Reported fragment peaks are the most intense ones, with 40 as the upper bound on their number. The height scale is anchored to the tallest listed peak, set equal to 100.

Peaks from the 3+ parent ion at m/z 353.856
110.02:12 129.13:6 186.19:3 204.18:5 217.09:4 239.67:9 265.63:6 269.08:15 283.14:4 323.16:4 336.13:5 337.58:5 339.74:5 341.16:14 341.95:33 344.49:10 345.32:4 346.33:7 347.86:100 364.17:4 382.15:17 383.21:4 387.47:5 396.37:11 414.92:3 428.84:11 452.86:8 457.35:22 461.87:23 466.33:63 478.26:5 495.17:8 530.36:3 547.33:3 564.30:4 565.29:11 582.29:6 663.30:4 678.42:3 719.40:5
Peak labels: 110.02 -> immonium H | 129.13 -> y1-H2O | 186.19 -> y2-H2O | 204.18 -> y2 | 239.67 -> y4++ | 269.08 -> b2 | 323.16 -> y3-H2O | 339.74 -> y6++ | 341.16 -> y3 | 347.86 -> precursor-H2O+++ | 364.17 -> b3-H2O | 382.15 -> b3 | 383.21 -> b3 iso1 | 396.37 -> y7++ | 428.84 -> b7++ | 452.86 -> y8-H2O++ | 457.35 -> b8++ | 461.87 -> y8++ | 478.26 -> y4 | 495.17 -> b4 | 564.30 -> b5-H2O | 565.29 -> y5 | 582.29 -> b5 | 678.42 -> y6 | 719.40 -> b6
Best candidate: HMILSHHGK (prob. 0.99)
Molecular formula: C46H74N16O11S
Explained intensity: 66%
Backbone bonds with an ion: 8 of 8
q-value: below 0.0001
Species: Staphylococcus aureus
Observed mass: 1058.546 Da

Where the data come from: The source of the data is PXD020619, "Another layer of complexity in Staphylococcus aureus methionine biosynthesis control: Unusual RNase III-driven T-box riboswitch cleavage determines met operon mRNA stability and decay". Species of origin: Staphylococcus aureus subsp. aureus str. Newman. Sample conditions: strain: Newman; material: cells; medium: chemically defined medium without methionine; treatment: methionine addition after methionine deprivation; dose: 10 mM methionine; time: 240 min after methionine addition; method: Orbitrap Elite, label-free. Digestion enzyme: trypsin. Which fragmentation method? CID. Low-resolution MS/MS; allow 0.5 m/z on fragment masses.